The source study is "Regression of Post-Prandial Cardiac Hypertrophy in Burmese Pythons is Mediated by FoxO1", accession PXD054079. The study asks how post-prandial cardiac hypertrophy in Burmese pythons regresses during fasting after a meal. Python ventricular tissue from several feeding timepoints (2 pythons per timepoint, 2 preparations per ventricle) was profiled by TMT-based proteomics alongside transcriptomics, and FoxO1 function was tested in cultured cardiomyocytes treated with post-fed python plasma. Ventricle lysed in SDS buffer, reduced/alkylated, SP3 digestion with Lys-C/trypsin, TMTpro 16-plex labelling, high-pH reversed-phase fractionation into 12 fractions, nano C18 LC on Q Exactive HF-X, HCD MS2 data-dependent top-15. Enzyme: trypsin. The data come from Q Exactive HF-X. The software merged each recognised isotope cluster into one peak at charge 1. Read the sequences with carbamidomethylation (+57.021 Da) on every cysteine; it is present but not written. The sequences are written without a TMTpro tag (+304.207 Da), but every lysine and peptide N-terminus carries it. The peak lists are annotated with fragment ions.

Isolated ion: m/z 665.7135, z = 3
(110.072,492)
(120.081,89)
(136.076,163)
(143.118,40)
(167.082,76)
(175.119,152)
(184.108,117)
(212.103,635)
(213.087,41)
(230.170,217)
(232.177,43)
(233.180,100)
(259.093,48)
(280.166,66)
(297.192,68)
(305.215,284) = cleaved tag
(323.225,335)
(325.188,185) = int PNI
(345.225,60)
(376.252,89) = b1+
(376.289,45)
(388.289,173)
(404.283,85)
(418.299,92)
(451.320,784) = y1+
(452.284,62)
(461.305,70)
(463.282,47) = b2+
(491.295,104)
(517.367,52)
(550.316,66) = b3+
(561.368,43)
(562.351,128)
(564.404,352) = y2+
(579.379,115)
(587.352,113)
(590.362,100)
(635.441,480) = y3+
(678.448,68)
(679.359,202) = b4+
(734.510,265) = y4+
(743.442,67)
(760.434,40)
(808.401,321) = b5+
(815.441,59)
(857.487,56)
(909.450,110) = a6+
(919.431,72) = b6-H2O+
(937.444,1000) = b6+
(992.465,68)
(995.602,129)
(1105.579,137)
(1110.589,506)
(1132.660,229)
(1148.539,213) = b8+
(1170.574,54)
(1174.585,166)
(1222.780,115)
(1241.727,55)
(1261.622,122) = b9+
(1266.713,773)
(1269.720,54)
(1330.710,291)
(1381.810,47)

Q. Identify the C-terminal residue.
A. K, that is, lysine.

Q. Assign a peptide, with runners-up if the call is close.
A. ASSEEEPNIVAIK, probability 0.99

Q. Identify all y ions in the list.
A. y1, y2, y3 and y4.

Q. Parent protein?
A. tRNA methyltransferase 10 homolog C (TRMT10C, A0A9F2QWV9), residues 76 to 88.